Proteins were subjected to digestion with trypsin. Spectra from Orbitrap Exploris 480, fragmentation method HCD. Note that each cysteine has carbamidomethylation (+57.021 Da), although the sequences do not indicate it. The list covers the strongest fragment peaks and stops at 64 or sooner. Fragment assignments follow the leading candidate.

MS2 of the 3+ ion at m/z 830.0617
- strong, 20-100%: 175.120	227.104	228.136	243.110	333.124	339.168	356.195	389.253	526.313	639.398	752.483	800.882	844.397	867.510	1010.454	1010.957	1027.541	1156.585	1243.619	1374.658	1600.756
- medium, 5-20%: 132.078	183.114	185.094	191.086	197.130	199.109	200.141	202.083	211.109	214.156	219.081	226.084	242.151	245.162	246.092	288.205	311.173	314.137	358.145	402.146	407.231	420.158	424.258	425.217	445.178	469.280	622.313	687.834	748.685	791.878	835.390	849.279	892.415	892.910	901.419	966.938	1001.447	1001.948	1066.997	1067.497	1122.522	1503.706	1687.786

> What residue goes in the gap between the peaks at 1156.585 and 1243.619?
Difference 87.034, in line with serine (S) (residue mass 87.032).

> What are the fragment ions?
175.12 y1 +R | 288.21 y2 +L | 389.25 y3 +T | 526.31 y4 +H | 639.40 y5 +L | 752.48 y6 +I | 867.51 y7 +D | 1027.54 y8 +C | 1156.59 y9 +E | 1243.62 y10 +S | 622.31 y10²⁺ | 1374.66 y11 +M | 687.83 y11²⁺ | 1503.71 y12 +E | 1600.76 y13 +P | 800.88 y13²⁺ | 1687.79 y14 +S | 844.40 y14²⁺ | 901.42 y15²⁺ +N | 966.94 y16²⁺ +M | 1010.45 y17²⁺ +S | 1067.00 y18²⁺ +L | 228.14 b2 +IN | 356.20 b3 +Q | 469.28 b4 +L | 791.88 y13-H2O²⁺ | 835.39 y14-H2O²⁺ | 892.42 y15-H2O²⁺ | 892.91 y15-NH3²⁺ | 1001.45 y17-H2O²⁺ | 1001.95 y17-NH3²⁺ | 1122.52 y19-NH3²⁺ | 211.11 b2-NH3 | 339.17 b3-NH3 | 200.14 a2 | 185.09 internal-SP | 191.09 internal-SM-CO | 199.11 internal-PE-CO | 202.08 internal-NS | 214.16 internal-QL-CO | 219.08 internal-SM | 227.10 internal-PE | 242.15 internal-QL | 243.11 internal-NQ | 246.09 internal-MN | 314.14 internal-SPE | 333.12 internal-SMN | 358.15 internal-PEM | 420.16 internal-SMNS | 445.18 internal-SPEM | 1010.96 y17²⁺ iso1 | 1067.50 y18²⁺ iso1

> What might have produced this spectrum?
INQLSMNSPEMSECDILHTLR (prob. 0.99)

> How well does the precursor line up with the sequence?
We calculate m/z 830.0591, so the error is +3.1 ppm.